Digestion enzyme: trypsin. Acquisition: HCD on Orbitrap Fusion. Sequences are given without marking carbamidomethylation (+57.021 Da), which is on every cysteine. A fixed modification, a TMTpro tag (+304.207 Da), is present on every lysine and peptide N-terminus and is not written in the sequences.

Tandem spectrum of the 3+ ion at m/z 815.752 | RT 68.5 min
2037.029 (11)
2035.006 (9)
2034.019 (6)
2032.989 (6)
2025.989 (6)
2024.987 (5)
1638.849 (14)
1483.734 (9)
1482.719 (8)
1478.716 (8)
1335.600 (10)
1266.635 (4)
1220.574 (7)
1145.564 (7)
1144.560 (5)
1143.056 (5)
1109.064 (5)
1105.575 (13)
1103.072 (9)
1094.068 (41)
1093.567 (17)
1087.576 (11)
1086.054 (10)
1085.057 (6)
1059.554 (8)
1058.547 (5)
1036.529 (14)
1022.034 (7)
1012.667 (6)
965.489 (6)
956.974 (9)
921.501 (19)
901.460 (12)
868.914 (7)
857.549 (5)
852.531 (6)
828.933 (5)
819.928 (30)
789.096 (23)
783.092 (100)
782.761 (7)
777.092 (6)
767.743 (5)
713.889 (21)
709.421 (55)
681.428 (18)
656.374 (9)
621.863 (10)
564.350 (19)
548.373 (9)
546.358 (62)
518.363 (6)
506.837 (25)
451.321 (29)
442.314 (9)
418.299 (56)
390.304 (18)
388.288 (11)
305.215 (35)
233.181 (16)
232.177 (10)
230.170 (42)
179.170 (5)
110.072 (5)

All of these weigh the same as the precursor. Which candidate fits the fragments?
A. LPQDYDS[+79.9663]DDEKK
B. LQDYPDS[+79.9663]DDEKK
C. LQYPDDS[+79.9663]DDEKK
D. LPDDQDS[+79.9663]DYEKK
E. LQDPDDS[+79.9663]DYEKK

Pick C, LQYPDDS[+79.9663]DDEKK. Series b and y, matched ions: 9 for A, 10 for B, 12 for C, 5 for D and 6 for E.

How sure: 0.99
Ion assignments:
305.215,whole tag
390.304,a1
418.299,b1
442.314,y2^2
451.321,y1
506.837,y3^2
518.363,a2
546.358,b2
564.350,y4^2
621.863,y5^2
656.374,y6-H3PO4^2
681.428,a3
709.421,b3
713.889,y7-H3PO4^2
783.092,precursor-H3PO4^3
819.928,y9-H3PO4^2
868.914,y9^2
901.460,y10-H3PO4^2
921.501,b5
965.489,y11-H3PO4^2
1012.667,y3
1036.529,b6
1220.574,b8-H3PO4
1335.600,b9-H3PO4
1638.849,y9-H3PO4